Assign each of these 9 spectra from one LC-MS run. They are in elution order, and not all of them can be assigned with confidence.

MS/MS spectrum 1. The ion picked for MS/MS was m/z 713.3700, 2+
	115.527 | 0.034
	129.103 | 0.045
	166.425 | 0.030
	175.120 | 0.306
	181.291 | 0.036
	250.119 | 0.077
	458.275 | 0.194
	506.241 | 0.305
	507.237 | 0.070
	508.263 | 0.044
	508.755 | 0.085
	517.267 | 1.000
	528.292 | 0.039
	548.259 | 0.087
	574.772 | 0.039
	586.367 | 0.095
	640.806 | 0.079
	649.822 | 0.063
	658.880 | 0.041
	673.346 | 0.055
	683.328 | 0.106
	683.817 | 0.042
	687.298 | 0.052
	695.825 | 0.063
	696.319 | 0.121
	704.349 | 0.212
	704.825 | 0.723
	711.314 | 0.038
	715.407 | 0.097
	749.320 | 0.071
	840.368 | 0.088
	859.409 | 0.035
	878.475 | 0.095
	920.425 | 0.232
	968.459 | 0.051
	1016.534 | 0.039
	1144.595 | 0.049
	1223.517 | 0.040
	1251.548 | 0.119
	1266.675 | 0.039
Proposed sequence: KH(+15.99)EHYEKPSVR 0.70
Neutral mass: 1424.725 Da
Assigned peaks:
y1: 175.120
p-H2O²⁺: 704.349
y4: 458.275
a5: 683.328
y6: 715.407
y5: 586.367
y7: 878.475
b6: 840.368
b4: 548.259
y10-NH3²⁺: 640.806
b7: 968.459
y9: 1144.595
y8²⁺: 508.263
b5: 711.314

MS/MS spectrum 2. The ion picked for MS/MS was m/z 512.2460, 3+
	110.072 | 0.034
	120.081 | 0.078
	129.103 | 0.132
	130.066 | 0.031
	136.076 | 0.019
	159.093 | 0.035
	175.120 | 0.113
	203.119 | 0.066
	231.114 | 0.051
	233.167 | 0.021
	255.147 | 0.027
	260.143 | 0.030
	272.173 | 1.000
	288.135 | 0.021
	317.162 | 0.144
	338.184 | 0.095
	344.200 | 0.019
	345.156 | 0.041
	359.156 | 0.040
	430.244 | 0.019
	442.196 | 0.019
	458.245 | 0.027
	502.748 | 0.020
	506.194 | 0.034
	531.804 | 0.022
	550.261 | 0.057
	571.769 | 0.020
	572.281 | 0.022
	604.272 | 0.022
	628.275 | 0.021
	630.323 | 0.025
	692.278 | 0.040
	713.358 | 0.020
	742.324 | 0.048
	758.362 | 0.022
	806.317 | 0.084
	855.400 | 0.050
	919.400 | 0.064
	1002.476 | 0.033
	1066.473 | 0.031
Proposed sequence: GGT(-18.01)FINWM(+15.99)KDDPR 0.75
Neutral mass: 1533.716 Da
Assigned peaks:
y2: 272.173
a4: 317.162
y1: 175.120
imm(F): 120.081
internal-T(-18.01)F-CO: 203.119
internal-T(-18.01)F: 231.114
b4: 345.156
internal-KDD: 359.156
imm(W): 159.093
internal-M(+15.99)KDD: 506.194
y2-NH3: 255.147
b5: 458.245
y5: 630.323
b6: 572.281
b7: 758.362
internal-GT(-18.01)F: 288.135
y6-CH4SO: 713.358
internal-T(-18.01)FI: 344.200
a5: 430.244

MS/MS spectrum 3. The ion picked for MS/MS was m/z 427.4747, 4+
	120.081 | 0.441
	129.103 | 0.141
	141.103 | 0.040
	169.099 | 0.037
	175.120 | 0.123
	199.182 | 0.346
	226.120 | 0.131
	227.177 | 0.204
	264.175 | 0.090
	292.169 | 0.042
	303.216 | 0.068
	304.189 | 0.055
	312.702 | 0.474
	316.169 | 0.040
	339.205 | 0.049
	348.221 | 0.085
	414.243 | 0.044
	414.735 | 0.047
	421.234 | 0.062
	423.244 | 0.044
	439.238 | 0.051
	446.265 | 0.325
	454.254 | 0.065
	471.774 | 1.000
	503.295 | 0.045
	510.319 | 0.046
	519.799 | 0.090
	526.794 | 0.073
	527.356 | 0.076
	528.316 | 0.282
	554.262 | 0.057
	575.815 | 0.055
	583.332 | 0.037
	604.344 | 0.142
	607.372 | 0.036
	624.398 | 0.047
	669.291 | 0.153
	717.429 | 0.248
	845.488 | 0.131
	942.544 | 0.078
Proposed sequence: KYFDDFN(-17.03)VAPPVRR 0.75
Neutral mass: 1705.870 Da
Assigned peaks:
y5²⁺: 312.702
imm(F): 120.081
y8²⁺: 446.265
b5: 669.291
y1: 175.120
y9²⁺: 519.799
y4²⁺: 264.175
y6²⁺: 348.221
b4: 554.262
y5-NH3²⁺: 304.189
b3: 439.238
y5: 624.398
y4-NH3: 510.319
b2: 292.169
y5-NH3: 607.372

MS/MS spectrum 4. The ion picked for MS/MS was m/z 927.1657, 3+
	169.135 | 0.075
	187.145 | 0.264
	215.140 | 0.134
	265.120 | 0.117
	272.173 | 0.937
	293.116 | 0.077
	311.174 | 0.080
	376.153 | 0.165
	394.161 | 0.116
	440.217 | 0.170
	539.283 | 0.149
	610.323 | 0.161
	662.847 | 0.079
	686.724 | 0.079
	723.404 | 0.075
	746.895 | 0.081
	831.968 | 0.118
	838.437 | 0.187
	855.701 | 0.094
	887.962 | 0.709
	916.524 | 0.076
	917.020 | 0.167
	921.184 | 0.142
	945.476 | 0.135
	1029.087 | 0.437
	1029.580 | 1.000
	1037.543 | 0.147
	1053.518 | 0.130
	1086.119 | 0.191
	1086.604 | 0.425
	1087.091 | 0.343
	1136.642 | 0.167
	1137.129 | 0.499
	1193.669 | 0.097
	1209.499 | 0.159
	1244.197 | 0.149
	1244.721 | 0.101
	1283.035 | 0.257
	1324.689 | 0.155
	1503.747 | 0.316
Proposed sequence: EYTLTNPQGLHARPASLLVQ(+0.98)AAGQSR 0.35; else EYTLTNPQGLHARPASLLVQAAGQ(+0.98)SR 0.35
Neutral mass: 2778.475 Da
Assigned peaks (best match):
y20²⁺: 1029.580
y22²⁺: 1137.129
y21²⁺: 1086.604
b20-H2O²⁺: 1087.091
y18²⁺: 917.020
b3-H2O: 376.153
y24²⁺: 1244.197
y16²⁺: 831.968
a2: 265.120
b3: 394.161
y23²⁺: 1193.669
b2: 293.116

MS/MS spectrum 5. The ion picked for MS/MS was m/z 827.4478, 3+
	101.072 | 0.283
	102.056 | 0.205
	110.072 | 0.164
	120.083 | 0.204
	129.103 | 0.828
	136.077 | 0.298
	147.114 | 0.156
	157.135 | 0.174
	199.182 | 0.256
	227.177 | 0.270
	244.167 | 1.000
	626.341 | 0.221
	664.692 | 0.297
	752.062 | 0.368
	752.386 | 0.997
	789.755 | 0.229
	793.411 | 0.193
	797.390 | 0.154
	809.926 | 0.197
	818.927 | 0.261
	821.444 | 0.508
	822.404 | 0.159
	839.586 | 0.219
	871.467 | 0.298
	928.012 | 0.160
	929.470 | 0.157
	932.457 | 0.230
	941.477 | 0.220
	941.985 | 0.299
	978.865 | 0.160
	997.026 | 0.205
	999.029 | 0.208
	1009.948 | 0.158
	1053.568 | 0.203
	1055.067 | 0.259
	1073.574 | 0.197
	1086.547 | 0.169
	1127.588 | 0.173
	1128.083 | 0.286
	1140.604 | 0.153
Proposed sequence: LLFDHIDGGAGEDATQ(+0.98)KILLQPK 0.75
Neutral mass: 2479.322 Da
Assigned peaks:
y2: 244.167
y1-H2O: 129.103
p-H2O³⁺: 821.444
y21³⁺: 752.062
b18²⁺: 941.985
y17²⁺: 871.467
y21²⁺+i: 1128.083
imm(Q): 101.072
b2: 227.177
b20²⁺: 1055.067
a2: 199.182
y22³⁺: 789.755
b5: 626.341
y7: 839.586
imm(E): 102.056
imm(F): 120.083
y21²⁺: 1127.588
imm(H): 110.072
y18²⁺: 928.012
y1: 147.114

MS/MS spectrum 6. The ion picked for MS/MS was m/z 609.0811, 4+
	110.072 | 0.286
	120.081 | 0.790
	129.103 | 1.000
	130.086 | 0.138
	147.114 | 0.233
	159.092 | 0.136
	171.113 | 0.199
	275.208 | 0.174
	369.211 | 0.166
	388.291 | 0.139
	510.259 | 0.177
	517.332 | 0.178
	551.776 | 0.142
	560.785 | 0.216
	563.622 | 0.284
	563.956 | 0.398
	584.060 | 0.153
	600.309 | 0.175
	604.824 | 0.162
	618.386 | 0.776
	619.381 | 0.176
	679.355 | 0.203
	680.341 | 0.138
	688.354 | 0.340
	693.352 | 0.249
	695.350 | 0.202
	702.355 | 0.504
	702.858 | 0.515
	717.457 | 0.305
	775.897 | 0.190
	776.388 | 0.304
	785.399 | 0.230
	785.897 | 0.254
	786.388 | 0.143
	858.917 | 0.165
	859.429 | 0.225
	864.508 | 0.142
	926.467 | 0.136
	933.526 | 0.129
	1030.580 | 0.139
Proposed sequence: no peptide assigned
Neutral mass: 2432.295 Da

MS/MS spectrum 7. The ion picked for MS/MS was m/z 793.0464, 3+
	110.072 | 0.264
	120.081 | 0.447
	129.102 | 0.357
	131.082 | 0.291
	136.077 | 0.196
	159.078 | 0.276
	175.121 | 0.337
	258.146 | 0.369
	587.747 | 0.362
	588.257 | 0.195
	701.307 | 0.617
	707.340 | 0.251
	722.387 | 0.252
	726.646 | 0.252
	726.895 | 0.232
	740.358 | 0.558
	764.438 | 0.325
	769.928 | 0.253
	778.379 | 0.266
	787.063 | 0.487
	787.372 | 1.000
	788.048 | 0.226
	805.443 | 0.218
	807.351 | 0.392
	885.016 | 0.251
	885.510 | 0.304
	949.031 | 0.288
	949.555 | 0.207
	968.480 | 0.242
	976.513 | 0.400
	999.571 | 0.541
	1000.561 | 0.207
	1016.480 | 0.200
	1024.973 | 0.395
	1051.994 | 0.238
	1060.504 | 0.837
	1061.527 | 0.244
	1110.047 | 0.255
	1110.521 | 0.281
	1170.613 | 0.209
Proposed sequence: SAVANAEHNLELNPDELFVTR, carrying a calcium ion in place of two protons (+37.947 Da) at an undetermined site 0.40
Neutral mass: 2376.117 Da
Assigned peaks:
p-NH3³⁺: 787.372
y18²⁺: 1060.504
b13²⁺: 701.307
y19³⁺: 740.358
imm(F): 120.081
y8: 976.513
y17²⁺: 1024.973
b15²⁺: 807.351
b3: 258.146
b11²⁺: 587.747
y1: 175.121
y6: 764.438
a2: 131.082
b2: 159.078
imm(H): 110.072
y19²⁺: 1110.047
y18-NH3²⁺: 1051.994
y17-NH3²⁺: 1016.480

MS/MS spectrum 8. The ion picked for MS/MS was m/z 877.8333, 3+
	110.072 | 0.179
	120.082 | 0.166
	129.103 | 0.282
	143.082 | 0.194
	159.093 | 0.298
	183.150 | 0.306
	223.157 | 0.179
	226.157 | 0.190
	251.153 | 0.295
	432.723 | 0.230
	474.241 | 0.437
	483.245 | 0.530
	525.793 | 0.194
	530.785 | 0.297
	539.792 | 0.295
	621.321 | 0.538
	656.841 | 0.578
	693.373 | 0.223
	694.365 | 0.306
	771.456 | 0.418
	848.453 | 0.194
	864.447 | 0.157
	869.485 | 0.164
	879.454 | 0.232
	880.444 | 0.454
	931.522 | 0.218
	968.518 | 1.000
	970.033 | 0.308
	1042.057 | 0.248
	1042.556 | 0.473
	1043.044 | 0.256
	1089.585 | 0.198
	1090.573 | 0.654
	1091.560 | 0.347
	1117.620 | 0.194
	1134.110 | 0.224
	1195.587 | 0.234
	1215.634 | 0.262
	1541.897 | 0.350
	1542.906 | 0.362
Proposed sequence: HLSNGLAWPIPITLSVSKEQAAGLK isolated at M+1 0.75; else HLSN(+0.98)GLAWPIPITLSVSKEQAAGLK 0.10
Neutral mass: 2630.478 Da (M+1 peak)
Assigned peaks (best match):
y15²⁺: 771.456
y15+i: 1542.906
y15: 1541.897
imm(W): 159.093
b2: 251.153
y1-H2O: 129.103
b8: 879.454
b7: 693.373
y9: 931.522
b10: 1089.585
y11: 1117.620
imm(H): 110.072
a2: 223.157

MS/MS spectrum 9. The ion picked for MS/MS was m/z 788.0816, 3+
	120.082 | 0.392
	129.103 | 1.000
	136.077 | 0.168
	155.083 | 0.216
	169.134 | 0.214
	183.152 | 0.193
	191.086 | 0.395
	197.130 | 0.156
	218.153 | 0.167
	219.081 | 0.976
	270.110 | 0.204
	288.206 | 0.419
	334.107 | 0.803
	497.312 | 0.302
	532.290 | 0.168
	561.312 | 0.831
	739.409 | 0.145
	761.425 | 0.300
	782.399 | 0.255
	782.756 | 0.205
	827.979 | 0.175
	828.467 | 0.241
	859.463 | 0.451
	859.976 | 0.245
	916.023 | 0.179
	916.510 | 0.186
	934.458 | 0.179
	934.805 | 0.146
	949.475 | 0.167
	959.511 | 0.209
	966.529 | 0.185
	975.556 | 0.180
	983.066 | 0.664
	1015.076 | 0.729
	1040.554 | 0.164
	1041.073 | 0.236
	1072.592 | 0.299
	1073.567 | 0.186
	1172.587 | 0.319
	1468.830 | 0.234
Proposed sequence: M(+15.99)ADPTIIQRIMEAVSIPVM(+31.99)AK 0.20; else M(+15.99)ADPTIIQRIM(+31.99)EAVSIPVMAK 0.15
Neutral mass: 2361.223 Da
Assigned peaks (best match):
y1-H2O: 129.103
b2: 219.081
b3: 334.107
y18²⁺: 1015.076
y15²⁺: 859.463
a2: 191.086
y19²⁺: 1072.592
p-NH3³⁺: 782.399
b2-CH4SO: 155.083
b3-CH4SO: 270.110
y17²⁺: 966.529
y16²⁺: 916.023
y2: 218.153

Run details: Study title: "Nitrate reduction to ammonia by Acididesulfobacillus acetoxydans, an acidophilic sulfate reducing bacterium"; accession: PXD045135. Species: Acididesulfobacillus acetoxydans. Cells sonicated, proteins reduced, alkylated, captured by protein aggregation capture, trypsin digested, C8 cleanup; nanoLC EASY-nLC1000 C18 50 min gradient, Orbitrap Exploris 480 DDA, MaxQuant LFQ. Sample details: strain: DSM 29876; material: cells; medium: anoxic basal medium with glycerol and yeast extract; time: mid-exponential phase; treatment: sulfate as electron acceptor (20 mM sulfate). Proteolytic enzyme: trypsin. Acquisition details: instrument Orbitrap Exploris 480, fragmentation HCD.